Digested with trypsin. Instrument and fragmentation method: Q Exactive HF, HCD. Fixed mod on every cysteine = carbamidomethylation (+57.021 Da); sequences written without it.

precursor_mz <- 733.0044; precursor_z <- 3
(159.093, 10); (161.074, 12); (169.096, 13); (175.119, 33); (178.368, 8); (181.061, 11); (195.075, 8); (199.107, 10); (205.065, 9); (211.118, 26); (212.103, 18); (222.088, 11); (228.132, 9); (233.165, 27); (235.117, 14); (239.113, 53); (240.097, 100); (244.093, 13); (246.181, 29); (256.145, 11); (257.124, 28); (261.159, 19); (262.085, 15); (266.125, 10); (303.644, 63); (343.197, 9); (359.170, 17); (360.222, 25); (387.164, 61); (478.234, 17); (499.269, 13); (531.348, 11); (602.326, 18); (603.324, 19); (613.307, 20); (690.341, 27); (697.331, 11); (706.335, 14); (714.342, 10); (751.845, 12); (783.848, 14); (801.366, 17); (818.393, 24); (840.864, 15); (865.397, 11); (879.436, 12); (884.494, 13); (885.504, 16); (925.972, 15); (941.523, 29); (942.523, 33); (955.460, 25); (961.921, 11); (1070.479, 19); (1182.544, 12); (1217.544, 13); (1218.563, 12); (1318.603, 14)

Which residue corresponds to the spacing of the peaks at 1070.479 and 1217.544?
The difference is 147.065, which corresponds to phenylalanine (F), residue mass 147.068.

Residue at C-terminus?
Lysine, i.e. K.

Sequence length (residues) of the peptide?
18 amino acid residues.

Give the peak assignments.
y2+ +VK at 246.181, y3+ +N at 360.222, y6+ +NSE at 690.341, y7+ +Q at 818.393, y8+ +H at 955.460, y8++ at 478.234, y9+ +D at 1070.479, y10+ +F at 1217.544, y11+ +T at 1318.603, y13++ +M[+15.9949]T at 783.848, y14++ +N at 840.864, b2+ +QQ at 257.124, y3-NH3+ at 343.197, y7-NH3+ at 801.366, y13-CH4SO++ at 751.845, y16-H2O++ at 961.921, b2-H2O+ at 239.113, b2-NH3+ at 240.097, b3-NH3+ at 387.164, b4-H2O+ at 499.269, b5-H2O+ at 613.307, int(LN) at 228.132, int(FL-CO) at 233.165, int(EN) at 244.093, int(FL) at 261.159, int(NM[+15.9949]) at 262.085, int(HQ) at 266.125

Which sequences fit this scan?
{"QQFLNM[+15.9949]TTFDHQNSENVK": "very strong, 99%"}

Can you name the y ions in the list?
y2, y3, y6, y7, y8, y9, y10, y11, y13 and y14.

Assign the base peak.
At m/z 240.097: b2-NH3+, corresponding to the first 2 residues (QQ), charge 1+ after loss of ammonia.

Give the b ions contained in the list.
b2.